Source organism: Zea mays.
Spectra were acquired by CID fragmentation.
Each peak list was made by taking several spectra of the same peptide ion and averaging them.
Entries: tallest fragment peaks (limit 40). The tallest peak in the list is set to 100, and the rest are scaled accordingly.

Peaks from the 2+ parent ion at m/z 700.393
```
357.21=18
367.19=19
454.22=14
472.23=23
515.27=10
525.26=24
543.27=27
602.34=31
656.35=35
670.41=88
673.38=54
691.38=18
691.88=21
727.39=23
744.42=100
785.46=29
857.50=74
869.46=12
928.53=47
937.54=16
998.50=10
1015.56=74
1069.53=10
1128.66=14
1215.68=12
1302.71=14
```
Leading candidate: PSSLSALAAAEAIAK
Probability correct: 99%
Order not fixed by the main ion series: I13-K15
Fragment annotation:
602.34 y6
673.38 y7
744.42 y8
857.50 y9
928.53 y10
1015.56 y11
1128.66 y12
1215.68 y13
1302.71 y14
472.23 b5
543.27 b6
656.35 b7
727.39 b8
869.46 b10
998.50 b11
1069.53 b12
367.19 b4-H2O
454.22 b5-H2O
525.26 b6-H2O
515.27 a6
691.38 precursor-H2O(2+)
691.88 precursor-NH3(2+)